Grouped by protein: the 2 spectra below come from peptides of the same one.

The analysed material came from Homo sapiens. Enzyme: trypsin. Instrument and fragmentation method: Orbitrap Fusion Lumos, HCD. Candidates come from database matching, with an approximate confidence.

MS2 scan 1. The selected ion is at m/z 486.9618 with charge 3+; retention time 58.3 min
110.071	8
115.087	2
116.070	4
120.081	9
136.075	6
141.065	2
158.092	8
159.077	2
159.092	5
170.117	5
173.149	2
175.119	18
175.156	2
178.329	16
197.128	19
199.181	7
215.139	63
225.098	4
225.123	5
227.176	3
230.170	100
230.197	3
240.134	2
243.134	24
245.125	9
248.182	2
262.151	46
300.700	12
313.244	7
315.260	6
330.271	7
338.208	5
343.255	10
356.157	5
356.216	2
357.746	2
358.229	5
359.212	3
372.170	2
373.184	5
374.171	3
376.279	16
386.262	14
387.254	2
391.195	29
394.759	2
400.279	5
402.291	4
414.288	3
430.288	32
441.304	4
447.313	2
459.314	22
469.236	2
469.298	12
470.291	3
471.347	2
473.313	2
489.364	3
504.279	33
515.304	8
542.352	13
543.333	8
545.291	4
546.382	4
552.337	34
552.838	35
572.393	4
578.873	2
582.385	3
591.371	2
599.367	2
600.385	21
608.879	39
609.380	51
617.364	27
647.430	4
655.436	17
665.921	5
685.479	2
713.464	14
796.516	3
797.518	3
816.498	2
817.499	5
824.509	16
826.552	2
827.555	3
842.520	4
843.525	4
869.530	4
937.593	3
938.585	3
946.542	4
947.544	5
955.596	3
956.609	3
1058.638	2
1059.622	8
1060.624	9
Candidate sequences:
  ELLEK[TMT6plex]LIESR (very high)
Labelled peaks: y1+ +R at 175.119; y2+ +S at 262.151; y3+ +E at 391.195; y4+ +I at 504.279; y5+ +L at 617.364; y7++ +EK[TMT6plex] at 552.337; y8++ +L at 608.879; b2+ +EL at 243.134; b3+ +L at 356.216; b5+ +EK[TMT6plex] at 842.520; b6+ +L at 955.596; b8++ +IE at 599.367; y1-NH3+ at 158.092; y2-NH3+ at 245.125; y3-H2O+ at 373.184; y3-NH3+ at 374.171; y6-H2O+ at 956.609; y7-H2O++ at 543.333; b2-H2O+ at 225.123; b3-H2O+ at 338.208; b5-H2O+ at 824.509; b6-H2O+ at 937.593; b6-NH3+ at 938.585; b6-H2O++ at 469.298; a2+ at 215.139; intact tag at 230.170; y7++ isotope at 552.838; y8++ isotope at 609.380; b5+ isotope at 843.525

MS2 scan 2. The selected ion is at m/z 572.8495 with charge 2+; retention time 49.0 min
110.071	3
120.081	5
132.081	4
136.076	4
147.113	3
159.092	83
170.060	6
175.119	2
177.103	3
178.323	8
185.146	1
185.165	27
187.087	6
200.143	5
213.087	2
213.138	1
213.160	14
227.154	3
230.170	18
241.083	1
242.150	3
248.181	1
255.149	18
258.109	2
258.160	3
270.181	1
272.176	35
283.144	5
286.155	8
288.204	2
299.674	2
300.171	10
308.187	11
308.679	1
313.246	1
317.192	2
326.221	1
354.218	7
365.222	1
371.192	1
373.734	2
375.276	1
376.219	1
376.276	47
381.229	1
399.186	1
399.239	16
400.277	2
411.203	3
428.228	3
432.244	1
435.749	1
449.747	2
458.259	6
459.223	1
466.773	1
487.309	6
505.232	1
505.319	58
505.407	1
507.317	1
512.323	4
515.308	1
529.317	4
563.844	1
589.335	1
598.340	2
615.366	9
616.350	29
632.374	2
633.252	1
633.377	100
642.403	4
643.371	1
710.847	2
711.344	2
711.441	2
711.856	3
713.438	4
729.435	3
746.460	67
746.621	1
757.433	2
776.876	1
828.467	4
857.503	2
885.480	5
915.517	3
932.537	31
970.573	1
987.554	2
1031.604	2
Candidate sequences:
  IVWLQEK[TMT6plex] (very high)
Labelled peaks: y1+ +K[TMT6plex] at 376.276; y2+ +E at 505.319; y3+ +Q at 633.377; y4+ +L at 746.460; y4++ at 373.734; y5+ +W at 932.537; y5++ at 466.773; y6+ +V at 1031.604; b2+ +IV at 213.160; b3+ +W at 399.239; b4+ +L at 512.323; y2-H2O+ at 487.309; y3-H2O+ at 615.366; y3-NH3+ at 616.350; y4-NH3+ at 729.435; y4-NH3++ at 365.222; y5-NH3+ at 915.517; y5-NH3++ at 458.259; b3-H2O+ at 381.229; a2+ at 185.165; precursor-H2O++ at 563.844; LQ internal at 242.150; QE internal at 258.109; VW-CO internal at 258.160; WL-CO internal at 272.176; VW internal at 286.155; WL internal at 300.171; LQE internal at 371.192; WLQ internal at 428.228; imm W at 159.092; intact tag at 230.170

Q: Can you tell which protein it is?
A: Thimet oligopeptidase (THOP1, P52888).

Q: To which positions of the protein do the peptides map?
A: IVWLQEK (122-128), ELLEKLIESR (534-543).

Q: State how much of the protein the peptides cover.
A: Coverage by residue: 17 of 689 (2%).